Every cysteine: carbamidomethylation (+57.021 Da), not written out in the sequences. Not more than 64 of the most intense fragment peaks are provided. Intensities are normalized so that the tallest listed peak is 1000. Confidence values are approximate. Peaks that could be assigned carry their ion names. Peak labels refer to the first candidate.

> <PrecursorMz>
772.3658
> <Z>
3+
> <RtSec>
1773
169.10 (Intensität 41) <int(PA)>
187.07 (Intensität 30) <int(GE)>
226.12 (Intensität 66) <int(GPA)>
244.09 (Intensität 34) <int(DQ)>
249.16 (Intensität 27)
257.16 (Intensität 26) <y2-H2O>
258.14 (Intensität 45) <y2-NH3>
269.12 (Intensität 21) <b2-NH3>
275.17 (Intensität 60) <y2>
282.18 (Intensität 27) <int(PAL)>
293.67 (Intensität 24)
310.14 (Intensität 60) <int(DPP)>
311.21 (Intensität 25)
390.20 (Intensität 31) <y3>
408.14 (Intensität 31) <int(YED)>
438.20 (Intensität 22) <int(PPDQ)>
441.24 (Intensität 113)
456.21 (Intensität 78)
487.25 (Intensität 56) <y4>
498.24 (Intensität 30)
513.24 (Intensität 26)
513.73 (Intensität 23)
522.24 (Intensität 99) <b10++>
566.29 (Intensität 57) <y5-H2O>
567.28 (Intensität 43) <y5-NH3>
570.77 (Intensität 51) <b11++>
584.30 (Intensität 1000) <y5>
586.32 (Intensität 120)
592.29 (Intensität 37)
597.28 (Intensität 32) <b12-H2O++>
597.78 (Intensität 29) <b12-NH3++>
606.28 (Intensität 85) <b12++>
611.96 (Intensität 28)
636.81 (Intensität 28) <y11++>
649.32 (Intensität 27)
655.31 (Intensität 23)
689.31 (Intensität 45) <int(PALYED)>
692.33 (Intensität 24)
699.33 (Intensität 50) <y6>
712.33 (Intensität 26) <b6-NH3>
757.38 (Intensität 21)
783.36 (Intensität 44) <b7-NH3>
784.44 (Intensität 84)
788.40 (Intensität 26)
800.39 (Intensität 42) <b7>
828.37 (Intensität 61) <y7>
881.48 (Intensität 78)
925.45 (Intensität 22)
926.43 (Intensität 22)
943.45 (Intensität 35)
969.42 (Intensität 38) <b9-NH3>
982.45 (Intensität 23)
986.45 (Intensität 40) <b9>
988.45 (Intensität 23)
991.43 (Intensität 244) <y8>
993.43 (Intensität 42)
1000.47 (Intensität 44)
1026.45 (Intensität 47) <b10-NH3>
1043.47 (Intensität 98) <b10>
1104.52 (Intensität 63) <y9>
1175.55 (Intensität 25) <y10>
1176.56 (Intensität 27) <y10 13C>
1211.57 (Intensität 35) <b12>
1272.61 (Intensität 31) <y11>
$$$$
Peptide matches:
- (carb)-KNDKEAAGEGPALYEDPPDQK [99%]
Theoretical neutral mass: 2314.0713 Da; Mass error: +1.8 ppm; Share of listed intensity explained: 74%; Measured neutral mass: 2314.076 Da; Residues whose order the peaks leave open: K1-A7, G8-E9, Q20-K21

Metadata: This sample is of Homo sapiens origin. Experimental condition: strain: LoVo. Digestion protease: trypsin. Fragment ions were generated by HCD.